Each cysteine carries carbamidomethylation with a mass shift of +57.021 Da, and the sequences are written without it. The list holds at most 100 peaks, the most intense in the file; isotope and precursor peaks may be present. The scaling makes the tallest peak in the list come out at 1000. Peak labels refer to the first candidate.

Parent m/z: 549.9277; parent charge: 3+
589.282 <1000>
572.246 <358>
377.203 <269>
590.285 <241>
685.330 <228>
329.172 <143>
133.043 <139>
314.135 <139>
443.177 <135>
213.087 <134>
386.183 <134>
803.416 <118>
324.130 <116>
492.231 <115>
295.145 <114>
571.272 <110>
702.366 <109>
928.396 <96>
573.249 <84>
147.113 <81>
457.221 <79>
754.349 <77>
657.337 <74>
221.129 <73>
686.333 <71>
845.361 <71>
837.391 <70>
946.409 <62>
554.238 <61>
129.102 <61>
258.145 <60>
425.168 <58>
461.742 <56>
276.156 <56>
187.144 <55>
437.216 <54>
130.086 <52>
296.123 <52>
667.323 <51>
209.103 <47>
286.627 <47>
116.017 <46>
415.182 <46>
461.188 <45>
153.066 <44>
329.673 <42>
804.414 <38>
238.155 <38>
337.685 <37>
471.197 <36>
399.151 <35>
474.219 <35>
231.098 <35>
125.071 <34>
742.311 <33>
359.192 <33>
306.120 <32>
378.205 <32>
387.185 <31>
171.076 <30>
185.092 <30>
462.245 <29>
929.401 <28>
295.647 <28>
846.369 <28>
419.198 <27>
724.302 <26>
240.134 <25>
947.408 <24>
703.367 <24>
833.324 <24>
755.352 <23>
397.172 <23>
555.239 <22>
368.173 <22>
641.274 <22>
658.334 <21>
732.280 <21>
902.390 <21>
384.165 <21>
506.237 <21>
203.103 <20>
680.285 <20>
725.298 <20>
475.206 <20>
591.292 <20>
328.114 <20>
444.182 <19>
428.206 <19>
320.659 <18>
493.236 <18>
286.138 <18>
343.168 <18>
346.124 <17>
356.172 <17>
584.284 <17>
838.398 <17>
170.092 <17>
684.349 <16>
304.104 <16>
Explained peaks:
ion	m/z
y1-H2O+	129.102
y1-NH3+	130.086
imm(C(cam))	133.043
y1+	147.113
internal PD-CO	185.092
internal TE-CO	203.103
internal HA	209.103
internal PD	213.087
a2+	221.129
internal TE	231.098
y2-H2O+	258.145
y2+	276.156
y5-H2O++	286.138
b5++	286.627
y5++	295.145
y5++ iso1	295.647
internal PDT-H2O	296.123
internal PDT	314.135
internal HAD	324.130
internal DTE-H2O	328.114
b6++	343.168
internal DTE	346.124
internal FHA	356.172
y3-H2O+	359.192
b3-H2O+	368.173
y3+	377.203
y3+ iso1	378.205
b3+	386.183
b3+ iso1	387.185
internal HADI	437.216
internal PDTE	443.177
internal PDTE iso1	444.182
b4+	457.221
internal FHAD	471.197
y4-H2O+	474.219
y4-NH3+	475.206
y4+	492.231
y4+ iso1	493.236
b5-H2O+	554.238
b5-H2O+ iso1	555.239
y5-H2O+	571.272
b5+	572.246
b5+ iso1	573.249
y5+	589.282
y5+ iso1	590.285
y5+ iso2	591.292
a6+	657.337
a6+ iso1	658.334
b6-H2O+	667.323
y6-H2O+	684.349
b6+	685.330
b6+ iso1	686.333
y6+	702.366
y6+ iso1	703.367
y7+	803.416
y7+ iso1	804.414
b7+	845.361
b7+ iso1	846.369
b8-H2O+	928.396
b8-H2O+ iso1	929.401
b8+	946.409
b8+ iso1	947.408
Candidate sequences:
1. TFHADICTLPDTEK (0.99)
Modifications: only the fixed ones
Chemical formula: C71H110N18O25S
Calculated monoisotopic mass: 1646.7610 Da
Error: +0.2 ppm
Bond coverage: 11 of 13
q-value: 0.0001
Protein's organism: Bos taurus
Observed mass: 1646.761 Da
Specificity: one end was not made by the enzyme
Residues whose order the peaks leave open: T1-H3

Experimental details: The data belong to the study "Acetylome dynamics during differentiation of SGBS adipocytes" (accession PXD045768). The sample under study is from Homo sapiens. Sample conditions: strain: SGBS; material: differentiating adipocytes (cells); treatment: adipogenic differentiation; extract: acetyl-lysine immunoaffinity enriched peptides. Proteolysis was carried out with trypsin. Note that the instrument was Q Exactive HF.